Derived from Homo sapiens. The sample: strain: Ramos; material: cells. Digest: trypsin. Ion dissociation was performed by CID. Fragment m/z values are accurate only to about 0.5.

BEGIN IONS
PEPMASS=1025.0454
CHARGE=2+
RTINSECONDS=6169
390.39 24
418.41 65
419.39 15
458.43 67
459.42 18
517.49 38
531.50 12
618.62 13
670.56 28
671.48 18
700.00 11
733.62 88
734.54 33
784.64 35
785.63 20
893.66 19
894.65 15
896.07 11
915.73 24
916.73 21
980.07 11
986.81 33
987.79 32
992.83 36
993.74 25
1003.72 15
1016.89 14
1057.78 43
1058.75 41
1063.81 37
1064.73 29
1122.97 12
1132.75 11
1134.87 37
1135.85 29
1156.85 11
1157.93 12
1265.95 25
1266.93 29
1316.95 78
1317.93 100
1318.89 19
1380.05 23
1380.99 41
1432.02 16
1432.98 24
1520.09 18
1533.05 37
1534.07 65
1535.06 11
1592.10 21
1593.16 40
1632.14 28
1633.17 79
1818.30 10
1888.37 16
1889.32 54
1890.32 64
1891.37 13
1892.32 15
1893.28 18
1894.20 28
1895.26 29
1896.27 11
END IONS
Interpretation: (+304.21)-LVTDC(+57.02)VAAMNPDAVLR [99%]
Chemical formula: C81[13C]7H150N22[15N]2O27S2
Matched intensity: 52%
Bonds covered: 11 of 15
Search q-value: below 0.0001
Protein match: 3'(2'),5'-bisphosphate nucleotidase 1 (BPNT1, O95861)
Protein's organism: Homo sapiens
Observed mass: 2048.076 Da
Fragment matches: 390.39 a1, 418.41 b1, 419.39 b1 M+1, 458.43 y4, 459.42 y4 M+1, 517.49 b2, 618.62 b3, 670.56 y6, 733.62 b4, 734.54 b4 M+1, 784.64 y7, 785.63 y7 M+1, 893.66 b5, 915.73 y8, 986.81 y9, 992.83 b6, 993.74 b6 M+1, 1057.78 y10, 1063.81 b7, 1064.73 b7 M+1, 1134.87 b8, 1135.85 b8 M+1, 1156.85 y11, 1265.95 b9, 1316.95 y12, 1380.05 b10, 1432.02 y13, 1533.05 y14, 1592.10 b12, 1632.14 y15